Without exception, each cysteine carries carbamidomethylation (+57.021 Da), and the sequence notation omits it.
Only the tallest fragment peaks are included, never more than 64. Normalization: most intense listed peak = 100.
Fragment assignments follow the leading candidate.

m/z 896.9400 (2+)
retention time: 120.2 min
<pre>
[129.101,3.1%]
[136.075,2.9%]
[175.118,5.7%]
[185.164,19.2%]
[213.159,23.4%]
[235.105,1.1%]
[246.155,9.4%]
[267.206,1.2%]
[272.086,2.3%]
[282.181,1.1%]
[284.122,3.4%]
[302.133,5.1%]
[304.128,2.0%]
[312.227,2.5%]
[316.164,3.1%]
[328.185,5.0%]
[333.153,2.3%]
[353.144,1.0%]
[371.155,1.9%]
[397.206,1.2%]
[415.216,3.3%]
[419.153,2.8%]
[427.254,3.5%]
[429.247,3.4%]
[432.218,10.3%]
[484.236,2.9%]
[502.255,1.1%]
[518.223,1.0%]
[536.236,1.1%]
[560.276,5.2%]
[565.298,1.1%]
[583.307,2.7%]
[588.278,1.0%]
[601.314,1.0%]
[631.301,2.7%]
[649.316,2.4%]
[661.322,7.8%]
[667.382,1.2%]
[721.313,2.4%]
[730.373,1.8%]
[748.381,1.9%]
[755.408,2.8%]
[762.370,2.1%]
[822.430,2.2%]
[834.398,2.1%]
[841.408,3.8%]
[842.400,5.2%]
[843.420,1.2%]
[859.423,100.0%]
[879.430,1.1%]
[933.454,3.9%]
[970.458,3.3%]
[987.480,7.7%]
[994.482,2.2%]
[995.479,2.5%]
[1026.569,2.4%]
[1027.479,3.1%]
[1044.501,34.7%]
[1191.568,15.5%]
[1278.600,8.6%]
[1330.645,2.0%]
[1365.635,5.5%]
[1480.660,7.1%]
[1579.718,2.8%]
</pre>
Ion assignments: 175.118 [y1] | 185.164 [a2] | 213.159 [b2] | 235.105 [internal-SF] | 246.155 [y2] | 284.122 [internal-VDS-H2O] | 302.133 [internal-VDS] | 312.227 [b3] | 328.185 [internal-LVD] | 333.153 [internal-FGQ] | 415.216 [internal-LVDS] | 427.254 [b4] | 432.218 [y4] | 560.276 [y5] | 583.307 [b6-H2O] | 601.314 [b6] | 661.322 [y6] | 730.373 [b7-H2O] | 748.381 [b7] | 762.370 [y7] | 841.408 [y8-H2O] | 842.400 [y8-NH3] | 859.423 [y8] | 970.458 [y9-NH3] | 987.480 [y9] | 1027.479 [y10-NH3] | 1044.501 [y10] | 1191.568 [y11] | 1278.600 [y12] | 1365.635 [y13] | 1480.660 [y14] | 1579.718 [y15]
Top candidate: VLVDSSFGQPTTQGEAR selected as M+1 (0.90)
Modifications: none
Matched intensity: 83%
Bond coverage: 14 of 16
Source protein: Cleavage and polyadenylation specificity factor subunit 1 (CPSF1, Q10570)
Protein's organism: Homo sapiens
Observed mass: 1791.865 Da (M+1 peak)
Stretches of unproven order: V1-L2, G14-E15

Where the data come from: Derived from Homo sapiens. Conditions of this sample: material: glioblastoma cell line cells. Fragmentation: HCD.